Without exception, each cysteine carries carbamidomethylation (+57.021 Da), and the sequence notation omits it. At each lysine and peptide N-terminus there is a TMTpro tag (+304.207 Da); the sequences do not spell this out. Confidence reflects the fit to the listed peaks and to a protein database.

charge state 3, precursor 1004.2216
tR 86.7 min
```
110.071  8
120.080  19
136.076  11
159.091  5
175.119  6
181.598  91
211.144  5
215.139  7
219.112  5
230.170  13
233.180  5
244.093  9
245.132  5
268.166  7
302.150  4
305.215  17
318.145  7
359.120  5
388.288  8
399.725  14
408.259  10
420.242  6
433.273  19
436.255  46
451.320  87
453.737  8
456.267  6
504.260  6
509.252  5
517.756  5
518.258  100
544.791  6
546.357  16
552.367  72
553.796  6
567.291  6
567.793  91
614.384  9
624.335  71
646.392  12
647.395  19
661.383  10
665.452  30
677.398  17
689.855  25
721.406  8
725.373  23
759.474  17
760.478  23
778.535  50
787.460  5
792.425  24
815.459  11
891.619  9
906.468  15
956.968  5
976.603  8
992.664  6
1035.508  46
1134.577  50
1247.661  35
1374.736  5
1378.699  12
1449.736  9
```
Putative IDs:
#1 QLMDNEVLMAFTSYATIILTK, confident
Elemental formula: C124[13C]14H226N26[15N]4O39S2 | Theoretical neutral mass: 3009.6416 Da | Precursor error: +0.5 ppm | Intensity explained: 44% | Protein match: Microsomal glutathione S-transferase 1 (Mgst1, Q91VS7) | Protein positions: 6-26 | Organism: Mus musculus | Neutral mass: 3009.643 Da
Peak identities:
```
110.071  8 (?)
120.080  19 (imm F)
136.076  11 (imm Y)
159.091  5 (?)
175.119  6 (?)
181.598  91 (?)
211.144  5 (?)
215.139  7 (internal TI)
219.112  5 (internal AF)
230.170  13 (?)
233.180  5 (?)
244.093  9 (internal NE)
245.132  5 (internal LM)
268.166  7 (?)
302.150  4 (?)
305.215  17 (intact tag)
318.145  7 (?)
359.120  5 (internal DNE)
388.288  8 (?)
399.725  14 (?)
408.259  10 (?)
420.242  6 (?)
433.273  19 (b1)
436.255  46 (?)
451.320  87 (y1)
453.737  8 (?)
456.267  6 (?)
504.260  6 (?)
509.252  5 (?)
517.756  5 (?)
518.258  100 (?)
544.791  6 (?)
546.357  16 (b2)
552.367  72 (y2)
553.796  6 (?)
567.291  6 (?)
567.793  91 (?)
614.384  9 (?)
624.335  71 (?)
646.392  12 (?)
647.395  19 (?)
661.383  10 (?)
665.452  30 (y3)
677.398  17 (b3)
689.855  25 (?)
721.406  8 (?)
725.373  23 (?)
759.474  17 (?)
760.478  23 (?)
778.535  50 (y4)
787.460  5 (?)
792.425  24 (b4)
815.459  11 (?)
891.619  9 (y5)
906.468  15 (b5)
956.968  5 (?)
976.603  8 (?)
992.664  6 (y6)
1035.508  46 (b6)
1134.577  50 (b7)
1247.661  35 (b8)
1374.736  5 (?)
1378.699  12 (b9)
1449.736  9 (b10)
```

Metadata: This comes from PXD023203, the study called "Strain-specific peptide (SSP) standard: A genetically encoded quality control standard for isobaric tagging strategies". The sample analysed here came from Mus musculus. Sample details: material: liver; mixed channels: liver from 8 mouse strains (129S1/SvImJ, A/J, C57BL/6J, CAST/EiJ, NOD/ShiLtJ, NZO/HlLtJ, PWK/PhJ, WSB/EiJ). Enzyme: trypsin. Spectra from Orbitrap Eclipse, fragmentation method HCD.